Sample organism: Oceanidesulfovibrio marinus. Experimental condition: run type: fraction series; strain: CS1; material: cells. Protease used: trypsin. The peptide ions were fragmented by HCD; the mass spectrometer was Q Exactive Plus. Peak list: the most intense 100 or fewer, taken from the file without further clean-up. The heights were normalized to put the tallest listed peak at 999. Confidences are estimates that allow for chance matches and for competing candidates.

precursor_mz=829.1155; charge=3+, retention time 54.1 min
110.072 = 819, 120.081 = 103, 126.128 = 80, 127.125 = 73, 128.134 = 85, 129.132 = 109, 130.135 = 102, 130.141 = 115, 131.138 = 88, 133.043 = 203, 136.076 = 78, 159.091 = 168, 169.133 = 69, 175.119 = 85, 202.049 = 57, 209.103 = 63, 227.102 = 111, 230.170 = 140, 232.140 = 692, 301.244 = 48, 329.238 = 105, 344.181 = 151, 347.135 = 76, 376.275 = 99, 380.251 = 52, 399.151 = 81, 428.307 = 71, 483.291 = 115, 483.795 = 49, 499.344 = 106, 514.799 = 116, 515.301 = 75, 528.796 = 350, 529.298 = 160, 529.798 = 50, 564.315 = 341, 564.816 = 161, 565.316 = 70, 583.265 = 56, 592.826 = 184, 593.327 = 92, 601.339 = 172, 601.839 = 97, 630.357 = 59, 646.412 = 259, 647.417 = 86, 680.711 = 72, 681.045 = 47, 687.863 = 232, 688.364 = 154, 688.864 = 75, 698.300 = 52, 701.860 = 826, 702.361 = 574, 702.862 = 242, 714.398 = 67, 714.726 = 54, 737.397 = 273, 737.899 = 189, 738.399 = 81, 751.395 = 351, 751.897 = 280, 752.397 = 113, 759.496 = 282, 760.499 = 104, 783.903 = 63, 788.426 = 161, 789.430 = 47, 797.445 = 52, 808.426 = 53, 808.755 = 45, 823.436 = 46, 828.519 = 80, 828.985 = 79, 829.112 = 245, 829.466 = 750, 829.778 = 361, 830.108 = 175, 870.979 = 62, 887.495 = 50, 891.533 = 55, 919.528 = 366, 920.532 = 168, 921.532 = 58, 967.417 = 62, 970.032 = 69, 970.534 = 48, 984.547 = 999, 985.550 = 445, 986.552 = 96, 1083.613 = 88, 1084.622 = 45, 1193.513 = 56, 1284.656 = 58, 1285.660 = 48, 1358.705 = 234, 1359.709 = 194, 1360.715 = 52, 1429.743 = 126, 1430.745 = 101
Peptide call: (tmt)-VVAFIC(cam)HAGW(diox)VPVSAGILDGR
Estimated confidence: 90%
Other possibilities: none close
Molecular formula: C110[13C]4H178N29[15N]O30S
Theoretical neutral mass: 2484.3150 Da
Mass error: +3.9 ppm
Share of listed intensity explained: 72%
Cleavages seen: 16 of 20
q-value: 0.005
Protein: Protease (DQK91_14170, A0A6P1ZHW7)
Location: 102-122
Taxon: Oceanidesulfovibrio marinus
Order not shown by the fragments: S14-A15, G16-D19
Identified fragments: H immonium 110.07, F immonium 120.08, reporter 126.13, reporter 127.13, reporter 128.13, reporter 129.13, reporter 130.14, reporter 130.14, reporter 131.14, C(cam) immonium 133.04, W immonium 159.09, y1 175.12, internal HA 209.10, whole tag 230.17, y2 232.14, a1 301.24, b1 329.24, internal AGW(diox) 347.14, b2 428.31, b3 499.34, b7++ 528.80, b7++ isotope 529.30, b7++ 2nd isotope 529.80, b8++ 564.32, b8++ isotope 564.82, b8++ 2nd isotope 565.32, b9++ 592.83, b9++ isotope 593.33, y6 630.36, b4 646.41, b4 isotope 647.42, b10++ 701.86, b10++ isotope 702.36, b10++ 2nd isotope 702.86, b11++ 751.40, b11++ isotope 751.90, b11++ 2nd isotope 752.40, b5 759.50, b5 isotope 760.50, y15++ 783.90, y8 788.43, y8 isotope 789.43, precursor-NH3+++ 823.44, precursor+++ 829.11, y9 887.50, a6 891.53, b6 919.53, b6 isotope 920.53, b6 2nd isotope 921.53, y10 984.55, y10 isotope 985.55, y10 2nd isotope 986.55, y11 1083.61, y11 isotope 1084.62, y12-NH3 1284.66, y12-NH3 isotope 1285.66, y13 1358.71, y13 isotope 1359.71, y13 2nd isotope 1360.72, y14 1429.74, y14 isotope 1430.75